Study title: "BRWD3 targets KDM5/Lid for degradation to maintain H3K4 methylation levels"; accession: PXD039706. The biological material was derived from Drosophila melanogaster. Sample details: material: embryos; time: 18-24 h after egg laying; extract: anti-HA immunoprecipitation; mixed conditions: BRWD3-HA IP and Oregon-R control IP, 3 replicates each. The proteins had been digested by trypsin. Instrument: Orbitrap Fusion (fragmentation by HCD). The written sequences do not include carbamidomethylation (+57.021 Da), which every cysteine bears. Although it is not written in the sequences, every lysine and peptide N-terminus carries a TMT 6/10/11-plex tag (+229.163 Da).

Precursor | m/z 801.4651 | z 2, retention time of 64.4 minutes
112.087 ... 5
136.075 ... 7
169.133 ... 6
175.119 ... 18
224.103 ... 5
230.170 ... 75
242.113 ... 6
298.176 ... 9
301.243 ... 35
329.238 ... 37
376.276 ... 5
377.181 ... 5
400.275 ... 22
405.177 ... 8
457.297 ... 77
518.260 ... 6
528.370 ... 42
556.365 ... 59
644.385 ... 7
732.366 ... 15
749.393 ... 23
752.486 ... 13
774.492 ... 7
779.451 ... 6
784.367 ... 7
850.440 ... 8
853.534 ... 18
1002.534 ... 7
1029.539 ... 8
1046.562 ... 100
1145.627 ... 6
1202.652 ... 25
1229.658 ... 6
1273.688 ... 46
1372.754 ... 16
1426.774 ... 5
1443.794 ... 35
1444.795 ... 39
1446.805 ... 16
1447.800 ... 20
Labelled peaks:
m/z 175.119: y1
m/z 749.393: y7
m/z 850.440: y8
m/z 1046.562: y10
m/z 1145.627: y11
m/z 1202.652: y12
m/z 1273.688: y13
m/z 329.238: b1
m/z 400.275: b2
m/z 457.297: b3
m/z 556.365: b4
m/z 752.486: b6
m/z 853.534: b7
m/z 732.366: y7-NH3
m/z 1029.539: y10-NH3
m/z 301.243: a1
m/z 528.370: a4
m/z 224.103: int(PGS-H2O)
m/z 242.113: int(PGS)
m/z 298.176: int(PVT)
m/z 405.177: int(PGSY)
m/z 518.260: int(PGSYL)
m/z 112.087: immonium R-NH3
m/z 136.075: immonium Y
m/z 230.170: intact tag
Candidates:
1) VAGVPVTPGSYLGR (99%)
Modified residues: only the fixed ones
Elemental formula: C70[13C]4H121N18[15N]O20
Precursor mass error: +1.0 ppm
Intensity explained: 78%
Cleavages seen: 7 of 13
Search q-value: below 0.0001
Measured neutral mass: 1600.916 Da
Stretches of unproven order: P5-V6, P8-G13